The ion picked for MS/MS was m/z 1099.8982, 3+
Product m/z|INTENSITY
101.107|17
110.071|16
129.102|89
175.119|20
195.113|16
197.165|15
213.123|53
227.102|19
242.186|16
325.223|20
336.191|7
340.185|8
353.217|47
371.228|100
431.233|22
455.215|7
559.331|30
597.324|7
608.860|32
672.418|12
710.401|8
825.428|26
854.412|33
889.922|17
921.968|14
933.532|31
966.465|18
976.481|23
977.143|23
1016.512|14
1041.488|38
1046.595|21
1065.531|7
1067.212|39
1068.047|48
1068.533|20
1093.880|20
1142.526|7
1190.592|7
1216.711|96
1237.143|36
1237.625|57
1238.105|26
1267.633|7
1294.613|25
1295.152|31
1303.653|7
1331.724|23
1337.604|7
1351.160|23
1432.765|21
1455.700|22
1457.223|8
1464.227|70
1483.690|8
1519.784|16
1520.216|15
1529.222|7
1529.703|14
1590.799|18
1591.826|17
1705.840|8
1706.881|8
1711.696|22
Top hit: KIEPELDGSAQVTSHDASTN[+0.9840]GLINFIKQQR
Reliability: very high, 99%
Other contenders: nothing close
Theoretical neutral mass: 3296.6637 Da; Mass error: +2.7 ppm; Explained intensity: 60%; Backbone bonds with an ion: 19 of 29; Source protein: Glucose-6-phosphate isomerase (GPI, P06744); Protein's organism: Homo sapiens
Matched peaks:
m/z 371.228: b3
m/z 1216.711: y10
m/z 1464.227: y27²⁺
m/z 353.217: b3-H2O
m/z 1041.488: b20²⁺
m/z 1237.143: y23²⁺
m/z 854.412: b16²⁺
m/z 608.860: y10²⁺
m/z 933.532: y7
m/z 559.331: y4
m/z 825.428: b7
m/z 1294.613: y24²⁺
m/z 1331.724: y11
m/z 976.481: y27³⁺
m/z 1351.160: y25²⁺
m/z 1455.700: y27-NH3²⁺
m/z 431.233: y3
m/z 1046.595: y8
m/z 1432.765: y12
m/z 1093.880: p-H2O³⁺
m/z 175.119: y1
m/z 227.102: int(EP)
m/z 889.922: b17²⁺
m/z 101.107: a1
m/z 242.186: b2
m/z 110.071: imm. H
m/z 1520.216: y28-NH3²⁺
m/z 921.968: y16²⁺
m/z 672.418: y5
m/z 710.401: b6
m/z 340.185: int(IEP)
m/z 1267.633: b12
m/z 455.215: int(PELD)
m/z 1065.531: y19²⁺
m/z 597.324: b5

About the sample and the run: The sample analysed here came from Homo sapiens. The sample: material: ejaculated spermatozoa. Cleaved with trypsin. Fragmentation type: HCD.